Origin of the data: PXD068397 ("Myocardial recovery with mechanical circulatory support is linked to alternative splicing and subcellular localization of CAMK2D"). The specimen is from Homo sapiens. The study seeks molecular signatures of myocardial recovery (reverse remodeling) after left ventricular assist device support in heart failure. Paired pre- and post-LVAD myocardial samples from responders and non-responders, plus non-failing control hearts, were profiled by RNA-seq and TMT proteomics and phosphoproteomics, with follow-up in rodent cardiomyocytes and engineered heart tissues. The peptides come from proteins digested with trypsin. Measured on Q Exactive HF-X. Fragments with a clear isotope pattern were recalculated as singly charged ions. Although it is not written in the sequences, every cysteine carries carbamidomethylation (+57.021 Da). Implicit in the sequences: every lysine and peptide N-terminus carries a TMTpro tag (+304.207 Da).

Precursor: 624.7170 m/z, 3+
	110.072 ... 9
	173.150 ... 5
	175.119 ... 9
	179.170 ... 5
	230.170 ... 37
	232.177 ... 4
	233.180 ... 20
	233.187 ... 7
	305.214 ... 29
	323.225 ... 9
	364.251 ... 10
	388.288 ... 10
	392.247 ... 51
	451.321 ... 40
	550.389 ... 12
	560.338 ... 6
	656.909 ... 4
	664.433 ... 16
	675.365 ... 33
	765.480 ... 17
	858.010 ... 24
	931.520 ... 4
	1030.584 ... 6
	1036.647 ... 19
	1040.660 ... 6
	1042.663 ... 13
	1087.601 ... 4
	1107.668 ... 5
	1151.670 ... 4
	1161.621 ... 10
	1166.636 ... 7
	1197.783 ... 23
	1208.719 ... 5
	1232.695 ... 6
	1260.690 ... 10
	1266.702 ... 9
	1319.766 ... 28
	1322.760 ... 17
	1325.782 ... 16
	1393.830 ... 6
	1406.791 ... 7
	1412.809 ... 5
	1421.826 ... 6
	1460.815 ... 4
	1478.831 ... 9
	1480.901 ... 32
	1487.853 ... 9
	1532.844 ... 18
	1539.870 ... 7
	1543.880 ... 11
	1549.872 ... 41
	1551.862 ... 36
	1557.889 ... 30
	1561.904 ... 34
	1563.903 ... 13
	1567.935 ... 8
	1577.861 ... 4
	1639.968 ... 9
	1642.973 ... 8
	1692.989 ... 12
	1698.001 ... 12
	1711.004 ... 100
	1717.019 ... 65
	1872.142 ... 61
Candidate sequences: {"SPADKTNVK": "99%"}
Modified residues: only the fixed ones | Precursor mass error: -0.3 ppm | Matched intensity: 34% | Cleavages seen: 7 of 8 | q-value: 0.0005 | From protein: Hemoglobin subunit alpha (HBA1, P69905) | Residues: 4-12 | Taxon: Homo sapiens | Measured neutral mass: 1871.129 Da | Peptide ends: one end was not made by the enzyme | Order not shown by the fragments: P2-A3
Assigned peaks: y1 = 451.321 | y2 = 550.389 | y3 = 664.433 | y4 = 765.480 | y5 = 1197.783 | y6++ = 656.909 | y8 = 1480.901 | b1 = 392.247 | b3 = 560.338 | b4 = 675.365 | b5 = 1107.668 | b6 = 1208.719 | b7 = 1322.760 | b8 = 1421.826 | a1 = 364.251 | a8 = 1393.830 | p = 1872.142 | internal PADKTN = 931.520 | whole tag = 305.214